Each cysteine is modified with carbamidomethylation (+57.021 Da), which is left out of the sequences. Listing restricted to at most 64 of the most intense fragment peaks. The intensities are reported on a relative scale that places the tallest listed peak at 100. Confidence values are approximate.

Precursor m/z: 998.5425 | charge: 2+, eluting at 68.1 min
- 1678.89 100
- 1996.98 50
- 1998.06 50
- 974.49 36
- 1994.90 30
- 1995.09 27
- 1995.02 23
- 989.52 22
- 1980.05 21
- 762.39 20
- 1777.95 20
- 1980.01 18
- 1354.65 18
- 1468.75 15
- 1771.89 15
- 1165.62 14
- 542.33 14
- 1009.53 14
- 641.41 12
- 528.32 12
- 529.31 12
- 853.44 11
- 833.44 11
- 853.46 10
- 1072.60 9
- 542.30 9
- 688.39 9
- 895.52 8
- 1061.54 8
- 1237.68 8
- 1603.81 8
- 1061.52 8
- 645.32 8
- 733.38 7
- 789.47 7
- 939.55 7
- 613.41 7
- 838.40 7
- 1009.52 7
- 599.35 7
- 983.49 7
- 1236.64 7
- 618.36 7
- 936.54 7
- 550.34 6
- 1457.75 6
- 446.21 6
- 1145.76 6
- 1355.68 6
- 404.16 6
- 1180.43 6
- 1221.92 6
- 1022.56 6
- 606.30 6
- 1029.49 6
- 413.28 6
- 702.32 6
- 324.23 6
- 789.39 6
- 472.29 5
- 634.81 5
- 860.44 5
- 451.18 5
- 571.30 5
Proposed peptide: FAVPLIFFSPNPEYNLK 90%
Modified residues: none
Molecular formula: C99H142N20O24
Error: +9.9 ppm
Cleavages seen: 6 of 16
Observed mass: 1995.070 Da
Stretches of unproven order: F1-A2, P4-L5, P10-K17
Fragment matches: y_14 1678.89; y_8 974.49; precursor-H2O^2+ 989.52; y_15 1777.95; y_12 1468.75; b_6 641.41; b_5 528.32; y_9 1061.54; a_6 613.41; y_11 1355.68; b_9 1022.56; PLI internal 324.23
Apparently also in the isolation window: LLVSEGYAGVGVYNLSTGAK (2+, m/z 999.53): b_8 833.44; y_8 853.44; y_10 1009.53; y_12 1165.62; y_18 1771.89

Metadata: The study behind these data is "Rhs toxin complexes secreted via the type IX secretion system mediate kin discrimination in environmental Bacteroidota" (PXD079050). The biological source of the sample is Chryseobacterium nematophagum. Conditions of this sample: material: culture supernatant (secreted proteins); time: overnight culture; extract: TCA precipitation. The peptides come from proteins digested with trypsin. The instrument in this experiment was timsTOF HT.